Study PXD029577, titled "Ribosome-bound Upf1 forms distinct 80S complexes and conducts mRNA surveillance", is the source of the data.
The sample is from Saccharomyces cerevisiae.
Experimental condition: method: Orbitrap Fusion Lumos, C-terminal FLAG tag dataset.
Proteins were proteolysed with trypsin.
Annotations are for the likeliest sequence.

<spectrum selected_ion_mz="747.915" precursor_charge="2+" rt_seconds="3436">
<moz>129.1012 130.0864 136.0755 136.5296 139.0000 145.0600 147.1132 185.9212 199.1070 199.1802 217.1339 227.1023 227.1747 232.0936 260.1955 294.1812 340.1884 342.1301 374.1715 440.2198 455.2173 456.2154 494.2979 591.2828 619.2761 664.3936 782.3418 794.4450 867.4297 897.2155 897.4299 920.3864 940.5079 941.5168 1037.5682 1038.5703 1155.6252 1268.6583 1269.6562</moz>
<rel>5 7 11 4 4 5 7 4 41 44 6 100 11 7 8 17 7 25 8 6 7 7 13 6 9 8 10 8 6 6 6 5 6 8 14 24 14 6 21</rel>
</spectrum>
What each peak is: 147.1132 y1+, 260.1955 y2+, 494.2979 y4+, 664.3936 y6+, 940.5079 y8+, 1037.5682 y9+, 1268.6583 y12+, 227.1747 b2+, 129.1012 y1-H2O+, 130.0864 y1-NH3+, 199.1802 a2+, 232.0936 SGS internal, 374.1715 PFE internal
Proposed peptides:
1. LLSGSPFEGLFSLK (very high, 99%)
Modifications: none | Theoretical neutral mass: 1493.8130 Da | Explained intensity: 28% | Backbone bonds with an ion: 7 of 13 | Protein match: Nucleoporin NUP145 (NUP145, P49687) | Organism: Saccharomyces cerevisiae